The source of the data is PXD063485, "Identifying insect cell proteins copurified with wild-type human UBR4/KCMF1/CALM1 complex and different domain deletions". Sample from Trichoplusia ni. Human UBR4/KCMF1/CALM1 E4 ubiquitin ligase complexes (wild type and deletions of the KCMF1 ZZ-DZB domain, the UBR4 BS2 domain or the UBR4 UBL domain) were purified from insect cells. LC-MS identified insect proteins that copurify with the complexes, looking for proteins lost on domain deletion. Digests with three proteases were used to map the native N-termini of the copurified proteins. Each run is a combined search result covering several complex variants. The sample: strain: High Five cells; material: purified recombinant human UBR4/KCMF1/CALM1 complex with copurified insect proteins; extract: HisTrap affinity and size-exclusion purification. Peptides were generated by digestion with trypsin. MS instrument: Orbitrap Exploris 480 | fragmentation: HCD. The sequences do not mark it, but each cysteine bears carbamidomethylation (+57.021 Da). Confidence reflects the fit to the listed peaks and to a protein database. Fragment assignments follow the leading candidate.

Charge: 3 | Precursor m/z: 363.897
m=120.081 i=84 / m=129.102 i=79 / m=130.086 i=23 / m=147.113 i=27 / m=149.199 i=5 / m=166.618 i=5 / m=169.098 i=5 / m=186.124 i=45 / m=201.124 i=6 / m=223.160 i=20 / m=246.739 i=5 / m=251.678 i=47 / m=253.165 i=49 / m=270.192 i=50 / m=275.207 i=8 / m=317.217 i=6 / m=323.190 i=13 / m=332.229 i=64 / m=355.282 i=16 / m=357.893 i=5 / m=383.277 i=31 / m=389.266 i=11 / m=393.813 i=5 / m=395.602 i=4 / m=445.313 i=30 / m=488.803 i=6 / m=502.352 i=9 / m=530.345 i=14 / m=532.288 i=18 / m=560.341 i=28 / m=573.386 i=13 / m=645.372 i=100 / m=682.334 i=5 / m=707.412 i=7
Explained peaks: 147.113: y1; 275.207: y2; 332.229: y3; 166.618: y3^2; 445.313: y4; 223.160: y4^2; 560.341: y5; 707.412: y6; 488.803: y8^2; 270.192: b2; 383.277: b3; 530.345: b4; 645.372: b5; 323.190: b5^2; 129.102: y1-H2O; 130.086: y1-NH3; 253.165: b2-NH3; 355.282: a3; 502.352: a4; 357.893: p-H2O^3; 186.124: internal-GK; 532.288: internal-RIFD; 120.081: imm. F
Best candidate: IRIFDLGKK - firm, 99%
Formula: C51H88N14O12 | Theoretical neutral mass: 1088.6706 Da | Backbone bonds with an ion: 8 of 8 | Source protein: Large ribosomal subunit protein uL16 (LOC113504531, A0A7E5WQP8) | Location: 31-39 | Protein's organism: Trichoplusia ni | Precursor neutral mass: 1088.669 Da